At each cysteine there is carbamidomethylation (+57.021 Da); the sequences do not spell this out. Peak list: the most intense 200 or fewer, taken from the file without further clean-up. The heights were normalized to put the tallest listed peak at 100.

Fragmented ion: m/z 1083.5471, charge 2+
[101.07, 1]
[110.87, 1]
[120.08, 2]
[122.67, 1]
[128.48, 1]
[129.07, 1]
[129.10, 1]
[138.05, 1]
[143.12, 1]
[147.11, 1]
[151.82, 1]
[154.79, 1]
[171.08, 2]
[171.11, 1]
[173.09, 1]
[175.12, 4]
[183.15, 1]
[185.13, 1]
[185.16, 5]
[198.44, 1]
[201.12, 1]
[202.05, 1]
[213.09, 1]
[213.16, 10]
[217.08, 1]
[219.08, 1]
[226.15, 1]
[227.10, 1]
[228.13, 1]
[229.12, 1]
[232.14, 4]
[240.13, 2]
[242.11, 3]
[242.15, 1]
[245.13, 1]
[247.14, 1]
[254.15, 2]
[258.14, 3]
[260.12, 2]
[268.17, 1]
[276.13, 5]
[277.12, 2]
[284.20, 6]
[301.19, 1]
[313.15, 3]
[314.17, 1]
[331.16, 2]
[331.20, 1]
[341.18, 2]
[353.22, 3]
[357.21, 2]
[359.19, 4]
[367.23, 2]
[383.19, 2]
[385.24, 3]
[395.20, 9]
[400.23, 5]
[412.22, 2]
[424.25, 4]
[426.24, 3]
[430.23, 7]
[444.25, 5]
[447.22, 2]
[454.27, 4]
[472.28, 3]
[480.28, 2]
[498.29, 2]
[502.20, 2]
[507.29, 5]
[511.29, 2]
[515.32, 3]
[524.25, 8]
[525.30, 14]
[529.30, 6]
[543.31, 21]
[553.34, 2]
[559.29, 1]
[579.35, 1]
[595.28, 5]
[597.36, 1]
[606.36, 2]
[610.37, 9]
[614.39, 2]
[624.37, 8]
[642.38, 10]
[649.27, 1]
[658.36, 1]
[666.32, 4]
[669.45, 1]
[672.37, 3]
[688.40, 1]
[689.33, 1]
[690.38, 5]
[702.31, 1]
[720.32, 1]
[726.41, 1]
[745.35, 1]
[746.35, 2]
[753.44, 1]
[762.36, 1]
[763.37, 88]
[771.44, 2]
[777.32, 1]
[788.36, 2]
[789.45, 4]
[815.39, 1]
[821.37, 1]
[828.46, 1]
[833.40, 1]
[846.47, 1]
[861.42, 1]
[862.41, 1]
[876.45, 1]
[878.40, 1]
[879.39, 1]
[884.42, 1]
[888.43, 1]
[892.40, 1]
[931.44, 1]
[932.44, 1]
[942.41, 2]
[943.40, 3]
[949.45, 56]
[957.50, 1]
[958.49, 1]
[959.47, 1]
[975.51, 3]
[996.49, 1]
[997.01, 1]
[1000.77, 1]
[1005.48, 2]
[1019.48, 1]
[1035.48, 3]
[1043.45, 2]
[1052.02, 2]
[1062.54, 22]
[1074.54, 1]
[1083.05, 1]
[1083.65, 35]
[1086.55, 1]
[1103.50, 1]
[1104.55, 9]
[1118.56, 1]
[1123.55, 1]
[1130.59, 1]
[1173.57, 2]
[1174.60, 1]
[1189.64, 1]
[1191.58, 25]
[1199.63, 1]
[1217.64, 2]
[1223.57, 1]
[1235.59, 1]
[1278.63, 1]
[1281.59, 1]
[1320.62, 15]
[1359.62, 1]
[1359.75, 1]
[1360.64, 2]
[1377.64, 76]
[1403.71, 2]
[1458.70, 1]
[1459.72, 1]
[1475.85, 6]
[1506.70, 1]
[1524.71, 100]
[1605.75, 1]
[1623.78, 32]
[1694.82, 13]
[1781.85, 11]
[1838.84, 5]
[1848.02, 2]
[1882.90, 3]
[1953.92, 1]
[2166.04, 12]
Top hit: VLATSAVFGEEIWPAAEYGR (very strong, 99%)
PTMs: none; Precursor mass error: +0.2 ppm; Explained intensity: 73%; Order not fixed by the main ion series: V1-L2
Marked peaks:
  120.08 Imm-F
  143.12 internal-AV-CO
  171.11 internal-AV
  173.09 internal-AT
  175.12 y1
  185.13 internal-LA
  185.16 a2
  213.16 b2
  232.14 y2
  240.13 internal-PAA
  242.11 internal-ATS-H2O
  247.14 internal-VF
  258.14 internal-SAV
  260.12 internal-ATS
  284.20 b3
  331.16 internal-ATSA
  359.19 internal-TSAV
  367.23 b4-H2O
  385.24 b4
  395.20 y3
  454.27 b5-H2O
  472.28 b5
  515.32 a6
  524.25 y4
  525.30 b6-H2O
  543.31 b6
  595.28 y5
  614.39 a7
  624.37 b7-H2O
  642.38 b7
  666.32 y6
  763.37 y7
  771.44 b8-H2O
  789.45 b8
  828.46 b9-H2O
  846.47 b9
  931.44 y8-H2O
  949.45 y8
  957.50 b10-H2O
  975.51 b10
  1062.54 y9
  1074.54 parent-H2O++
  1086.55 b11-H2O
  1104.55 b11
  1173.57 y10-H2O
  1189.64 a12
  1191.58 y10
  1199.63 b12-H2O
  1217.64 b12
  1320.62 y11
  1359.62 y12-H2O
  1377.64 y12
  1403.71 b13
  1506.70 y13-H2O
  1524.71 y13
  1623.78 y14
  1694.82 y15
  1781.85 y16
  1882.90 y17
  1953.92 y18

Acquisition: Sample origin: Nicotiana benthamiana. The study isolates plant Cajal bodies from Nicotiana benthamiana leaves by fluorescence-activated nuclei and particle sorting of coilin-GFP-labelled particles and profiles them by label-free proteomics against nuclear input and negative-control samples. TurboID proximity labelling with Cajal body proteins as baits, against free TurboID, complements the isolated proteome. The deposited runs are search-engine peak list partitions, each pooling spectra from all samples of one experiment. Sample conditions: material: leaf nuclear fractions and isolated Cajal bodies; extract: fluorescence-activated sorted nuclei and particles, crosslink reversed; method: label-free, Orbitrap Exploris 480, top20 HCD; pooled peak list. Proteolysis: trypsin. The software merged each recognised isotope cluster into one peak at charge 1.